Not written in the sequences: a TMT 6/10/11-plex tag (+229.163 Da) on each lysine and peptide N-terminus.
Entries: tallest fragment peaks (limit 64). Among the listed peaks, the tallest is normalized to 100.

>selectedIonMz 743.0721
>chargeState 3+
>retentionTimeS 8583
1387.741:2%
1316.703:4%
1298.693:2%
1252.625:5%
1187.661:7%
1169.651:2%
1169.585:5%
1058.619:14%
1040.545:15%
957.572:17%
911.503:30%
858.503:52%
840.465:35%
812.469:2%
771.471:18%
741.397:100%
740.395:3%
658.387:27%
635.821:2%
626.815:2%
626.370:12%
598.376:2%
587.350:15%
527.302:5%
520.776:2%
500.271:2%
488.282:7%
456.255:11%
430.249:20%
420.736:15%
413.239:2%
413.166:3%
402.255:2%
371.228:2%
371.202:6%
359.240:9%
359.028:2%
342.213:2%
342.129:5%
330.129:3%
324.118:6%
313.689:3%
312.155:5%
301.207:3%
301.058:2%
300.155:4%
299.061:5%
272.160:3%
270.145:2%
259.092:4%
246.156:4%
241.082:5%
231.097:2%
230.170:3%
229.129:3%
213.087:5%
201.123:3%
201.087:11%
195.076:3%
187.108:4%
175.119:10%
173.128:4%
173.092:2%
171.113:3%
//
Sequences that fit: {"AEPVDVAEETVSLAVELAR": "99%"}
PTMs: only the fixed ones | Theoretical neutral mass: 2226.1946 Da | Mass error: -0.1 ppm | Bond coverage: 18 of 18 | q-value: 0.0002 | Residues the ladder does not order: none
Ions assigned:
- 175.119: y1+
- 246.156: y2+
- 359.240: y3+
- 488.282: y4+
- 587.350: y5+
- 658.387: y6+
- 771.471: y7+
- 858.503: y8+
- 957.572: y9+
- 1058.619: y10+
- 1187.661: y11+
- 1316.703: y12+
- 1387.741: y13+
- 301.207: b1+
- 430.249: b2+
- 527.302: b3+
- 626.370: b4+
- 741.397: b5+
- 840.465: b6+
- 911.503: b7+
- 1040.545: b8+
- 1169.585: b9+
- 229.129: y2-NH3+
- 342.213: y3-NH3+
- 1169.651: y11-H2O+
- 1298.693: y12-H2O+
- 1252.625: b10-H2O+
- 402.255: a2+
- 598.376: a4+
- 812.469: a6+
- 171.113: VA internal
- 173.092: AE-CO internal
- 173.128: TV-CO internal
- 187.108: VS internal
- 201.087: AE internal
- 201.123: TV internal
- 213.087: ET-H2O internal
- 231.097: ET internal
- 241.082: EE-H2O internal
- 259.092: EE internal
- 272.160: SLA internal
- 300.155: VAE internal
- 312.155: PVD internal
- 330.129: AEE internal
- 371.228: VSLA internal
- 413.239: LAVE internal
- 230.170: cleaved tag

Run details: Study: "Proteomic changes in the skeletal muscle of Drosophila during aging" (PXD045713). Organism(s): Drosophila melanogaster. Recorded for this sample: run type: fraction series; strain: w1118; material: thorax (skeletal muscle), male; mixed conditions: age 1 week and 8 weeks; fraction: 9. enzyme=trypsin. Tandem mass spectra were obtained on Orbitrap Fusion by means of HCD fragmentation.